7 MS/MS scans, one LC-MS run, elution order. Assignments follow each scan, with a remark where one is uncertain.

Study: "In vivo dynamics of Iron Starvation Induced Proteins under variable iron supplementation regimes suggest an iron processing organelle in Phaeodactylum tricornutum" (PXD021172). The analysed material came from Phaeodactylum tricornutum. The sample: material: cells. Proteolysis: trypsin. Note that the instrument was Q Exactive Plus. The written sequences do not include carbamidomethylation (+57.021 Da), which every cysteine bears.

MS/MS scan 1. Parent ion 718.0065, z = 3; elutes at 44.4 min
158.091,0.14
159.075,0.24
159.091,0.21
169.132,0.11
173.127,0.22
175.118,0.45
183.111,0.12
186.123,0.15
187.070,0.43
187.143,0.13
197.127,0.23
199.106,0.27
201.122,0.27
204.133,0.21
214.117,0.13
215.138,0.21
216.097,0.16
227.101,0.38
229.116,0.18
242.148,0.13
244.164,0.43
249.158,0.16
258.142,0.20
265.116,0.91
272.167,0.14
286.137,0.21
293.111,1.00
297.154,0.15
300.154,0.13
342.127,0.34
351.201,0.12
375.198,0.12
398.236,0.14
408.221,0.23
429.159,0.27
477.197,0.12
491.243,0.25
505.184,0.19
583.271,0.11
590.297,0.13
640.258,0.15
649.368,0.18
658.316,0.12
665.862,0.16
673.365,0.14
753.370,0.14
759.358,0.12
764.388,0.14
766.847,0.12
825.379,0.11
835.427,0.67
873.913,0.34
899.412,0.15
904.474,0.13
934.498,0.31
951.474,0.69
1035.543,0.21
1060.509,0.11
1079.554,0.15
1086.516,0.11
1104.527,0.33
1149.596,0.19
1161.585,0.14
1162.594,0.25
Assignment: YELPEDYYKPTYVSQEK
Match probability: 90%
Mods: none; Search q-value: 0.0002; Observed mass: 2150.998 Da
Labelled peaks: 258.142 [y_2-H2O], 265.116 [a_2], 293.111 [b_2], 342.127 [internal PED], 491.243 [y_4], 753.370 [y_6], 825.379 [y_13(2+)], 873.913 [y_14(2+)], 951.474 [y_8], 1079.554 [y_9]

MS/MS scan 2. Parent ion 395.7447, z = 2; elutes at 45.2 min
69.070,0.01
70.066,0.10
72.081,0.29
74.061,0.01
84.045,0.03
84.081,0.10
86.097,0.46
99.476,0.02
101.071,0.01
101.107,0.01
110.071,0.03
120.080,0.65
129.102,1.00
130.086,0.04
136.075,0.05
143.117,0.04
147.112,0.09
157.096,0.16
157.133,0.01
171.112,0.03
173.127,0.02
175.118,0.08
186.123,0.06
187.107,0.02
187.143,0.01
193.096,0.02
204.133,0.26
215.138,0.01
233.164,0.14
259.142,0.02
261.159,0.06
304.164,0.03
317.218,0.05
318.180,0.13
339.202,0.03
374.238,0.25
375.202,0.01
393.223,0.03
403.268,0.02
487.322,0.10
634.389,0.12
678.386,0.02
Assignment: GVFLGLGK
Match probability: 99%
Mods: none; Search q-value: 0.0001; Observed mass: 789.475 Da
Labelled peaks: 72.081 [V immonium], 84.081 [K-NH3 immonium], 86.097 [L/I immonium], 101.107 [K immonium], 120.080 [F immonium], 129.102 [a_2], 130.086 [y_1-NH3], 143.117 [internal LG-CO], 147.112 [y_1], 157.096 [b_2], 171.112 [internal LG], 186.123 [y_2-H2O], 187.107 [y_2-NH3], 204.133 [y_2], 233.164 [internal FL-CO], 261.159 [internal FL], 304.164 [b_3], 317.218 [y_3], 318.180 [internal FLG], 374.238 [y_4], 487.322 [y_5], 634.389 [y_6]

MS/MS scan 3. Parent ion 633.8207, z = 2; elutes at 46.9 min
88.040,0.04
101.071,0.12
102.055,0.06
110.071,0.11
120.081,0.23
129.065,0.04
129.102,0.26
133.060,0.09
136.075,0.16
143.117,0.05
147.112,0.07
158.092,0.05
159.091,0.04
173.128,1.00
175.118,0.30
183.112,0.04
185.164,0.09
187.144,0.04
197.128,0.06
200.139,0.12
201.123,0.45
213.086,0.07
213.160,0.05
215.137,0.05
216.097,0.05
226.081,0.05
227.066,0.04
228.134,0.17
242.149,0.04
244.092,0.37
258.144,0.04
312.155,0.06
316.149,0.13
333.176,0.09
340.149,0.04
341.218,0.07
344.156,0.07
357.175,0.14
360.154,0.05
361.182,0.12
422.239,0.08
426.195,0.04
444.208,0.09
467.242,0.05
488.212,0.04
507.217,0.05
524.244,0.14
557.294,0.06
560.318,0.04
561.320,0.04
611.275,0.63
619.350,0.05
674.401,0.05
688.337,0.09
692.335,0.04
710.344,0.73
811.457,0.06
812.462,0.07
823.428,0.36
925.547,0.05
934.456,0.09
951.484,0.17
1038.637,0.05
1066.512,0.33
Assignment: SLDQLVSYGER
Match probability: 99%
Mods: none; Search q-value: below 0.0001; Observed mass: 1265.627 Da
Labelled peaks: 88.040 [D immonium], 101.071 [Q immonium], 102.055 [E immonium], 136.075 [Y immonium], 158.092 [y_1-NH3], 173.128 [a_2], 175.118 [y_1], 183.112 [b_2-H2O], 185.164 [internal LV-CO], 201.123 [b_2], 213.160 [internal LV], 216.097 [internal DQ-CO], 242.149 [internal QL], 244.092 [internal DQ], 316.149 [b_3], 341.218 [internal QLV], 344.156 [y_3-NH3], 357.175 [internal LDQ], 361.182 [y_3], 426.195 [b_4-H2O], 444.208 [b_4], 467.242 [y_8-H2O(2+)], 507.217 [y_4-NH3], 524.244 [y_4], 557.294 [b_5], 611.275 [y_5], 692.335 [y_6-H2O], 710.344 [y_6], 823.428 [y_7], 934.456 [y_8-NH3], 951.484 [y_8], 1066.512 [y_9]

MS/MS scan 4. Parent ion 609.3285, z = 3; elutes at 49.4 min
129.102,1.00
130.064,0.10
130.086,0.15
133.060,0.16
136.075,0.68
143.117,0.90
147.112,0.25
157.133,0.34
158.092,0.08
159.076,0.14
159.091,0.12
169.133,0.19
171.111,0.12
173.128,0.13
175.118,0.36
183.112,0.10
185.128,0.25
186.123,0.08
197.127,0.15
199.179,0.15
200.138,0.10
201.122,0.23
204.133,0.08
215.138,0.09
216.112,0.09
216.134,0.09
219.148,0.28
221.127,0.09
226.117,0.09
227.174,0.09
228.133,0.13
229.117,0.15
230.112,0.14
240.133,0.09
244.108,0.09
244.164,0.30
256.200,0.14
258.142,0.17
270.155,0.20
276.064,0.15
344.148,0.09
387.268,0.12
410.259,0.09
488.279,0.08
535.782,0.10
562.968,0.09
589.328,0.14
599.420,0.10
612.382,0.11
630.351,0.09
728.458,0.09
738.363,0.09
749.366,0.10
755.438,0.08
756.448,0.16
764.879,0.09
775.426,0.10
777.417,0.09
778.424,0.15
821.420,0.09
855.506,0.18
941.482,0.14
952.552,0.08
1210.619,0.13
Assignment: LALDDLDNTPDRLVQK
Match probability: 90%
Mods: none; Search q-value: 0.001; Observed mass: 1824.964 Da
Labelled peaks: 129.102 [y_1-H2O], 130.086 [y_1-NH3], 147.112 [y_1], 157.133 [a_2], 185.128 [b_2], 244.164 [y_4(2+)], 258.142 [y_2-NH3], 738.363 [b_7-H2O], 764.879 [y_13(2+)], 821.420 [y_14(2+)], 855.506 [y_7]

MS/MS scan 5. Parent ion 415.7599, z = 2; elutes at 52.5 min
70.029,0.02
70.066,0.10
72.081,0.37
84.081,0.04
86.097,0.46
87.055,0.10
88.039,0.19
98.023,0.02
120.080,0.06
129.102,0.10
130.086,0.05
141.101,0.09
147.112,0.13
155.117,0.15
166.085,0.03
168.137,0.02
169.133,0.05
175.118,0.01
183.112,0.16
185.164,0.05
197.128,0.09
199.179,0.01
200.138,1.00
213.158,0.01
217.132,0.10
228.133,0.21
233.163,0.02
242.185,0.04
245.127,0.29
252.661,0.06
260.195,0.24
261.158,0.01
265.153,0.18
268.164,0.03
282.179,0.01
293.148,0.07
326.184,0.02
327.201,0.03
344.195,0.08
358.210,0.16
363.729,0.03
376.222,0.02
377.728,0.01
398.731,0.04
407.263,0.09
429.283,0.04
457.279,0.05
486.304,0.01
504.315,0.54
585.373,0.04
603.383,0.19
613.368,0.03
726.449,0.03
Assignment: NIVPFLK
Match probability: 99%
Mods: none; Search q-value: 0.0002; Observed mass: 829.505 Da
Labelled peaks: 70.066 [P immonium], 72.081 [V immonium], 84.081 [K-NH3 immonium], 86.097 [L/I immonium], 87.055 [a_1], 120.080 [F immonium], 129.102 [y_1-H2O], 130.086 [y_1-NH3], 147.112 [y_1], 169.133 [internal VP-CO], 185.164 [internal IV-CO], 197.128 [internal VP], 200.138 [a_2], 213.158 [internal IV], 217.132 [internal PF-CO], 228.133 [b_2], 233.163 [internal FL-CO], 242.185 [y_2-H2O], 245.127 [internal PF], 252.661 [y_4(2+)], 260.195 [y_2], 261.158 [internal FL], 327.201 [b_3], 344.195 [internal VPF], 358.210 [internal PFL], 407.263 [y_3], 457.279 [internal IVPF], 486.304 [y_4-H2O], 504.315 [y_4], 603.383 [y_5]

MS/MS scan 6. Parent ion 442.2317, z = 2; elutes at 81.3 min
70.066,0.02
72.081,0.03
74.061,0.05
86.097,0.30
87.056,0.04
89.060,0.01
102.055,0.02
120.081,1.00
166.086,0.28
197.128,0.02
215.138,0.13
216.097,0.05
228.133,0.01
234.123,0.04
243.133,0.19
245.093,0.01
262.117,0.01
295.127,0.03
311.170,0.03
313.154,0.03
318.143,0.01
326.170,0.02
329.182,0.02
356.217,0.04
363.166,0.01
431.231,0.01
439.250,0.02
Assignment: LELTNFF
Match probability: 75%
Close rivals: something unlisted (confidence 25%)
Observed mass: 882.449 Da
Labelled peaks: 74.061 [T immonium], 86.097 [L/I immonium], 87.056 [N immonium], 102.055 [E immonium], 120.081 [F immonium], 166.086 [y_1], 215.138 [a_2], 216.097 [internal TN], 234.123 [internal NF-CO], 243.133 [b_2], 262.117 [internal NF], 311.170 [internal LTN-H2O], 313.154 [y_2], 329.182 [internal LTN], 356.217 [b_3], 363.166 [internal TNF], 439.250 [b_4-H2O]

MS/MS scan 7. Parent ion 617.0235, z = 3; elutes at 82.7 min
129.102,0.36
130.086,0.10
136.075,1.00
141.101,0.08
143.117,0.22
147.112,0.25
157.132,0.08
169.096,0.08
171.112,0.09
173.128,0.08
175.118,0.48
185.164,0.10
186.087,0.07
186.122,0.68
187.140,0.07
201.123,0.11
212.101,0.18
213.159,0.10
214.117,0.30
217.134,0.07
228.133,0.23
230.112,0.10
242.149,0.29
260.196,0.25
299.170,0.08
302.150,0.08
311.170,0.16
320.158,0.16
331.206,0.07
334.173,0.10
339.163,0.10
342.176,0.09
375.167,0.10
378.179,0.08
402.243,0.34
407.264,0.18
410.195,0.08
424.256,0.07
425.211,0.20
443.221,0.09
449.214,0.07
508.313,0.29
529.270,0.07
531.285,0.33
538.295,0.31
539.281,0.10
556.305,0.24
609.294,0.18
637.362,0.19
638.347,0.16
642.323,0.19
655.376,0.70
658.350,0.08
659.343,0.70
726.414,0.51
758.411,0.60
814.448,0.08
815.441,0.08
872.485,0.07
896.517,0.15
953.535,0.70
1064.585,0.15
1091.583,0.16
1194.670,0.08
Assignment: NVQTLVLQGGLAFTFLK
Match probability: 99%
Mods: none; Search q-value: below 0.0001; Observed mass: 1848.049 Da
Labelled peaks: 129.102 [y_1-H2O], 130.086 [y_1-NH3], 143.117 [internal GL-CO], 147.112 [y_1], 171.112 [internal GL], 185.164 [internal LV-CO], 186.087 [internal QG], 186.122 [a_2], 212.101 [internal QT-H2O], 213.159 [internal LV], 214.117 [b_2], 228.133 [internal VQ], 230.112 [internal QT], 242.149 [internal LQ], 260.196 [y_2], 299.170 [internal LQG], 302.150 [internal AFT-H2O], 320.158 [internal AFT], 342.176 [b_3], 407.264 [y_3], 425.211 [b_4-H2O], 443.221 [b_4], 508.313 [y_4], 538.295 [b_5-H2O], 539.281 [b_5-NH3], 556.305 [b_5], 637.362 [b_6-H2O], 638.347 [b_6-NH3], 655.376 [b_6], 726.414 [y_6], 896.517 [b_8], 953.535 [b_9], 1194.670 [b_12]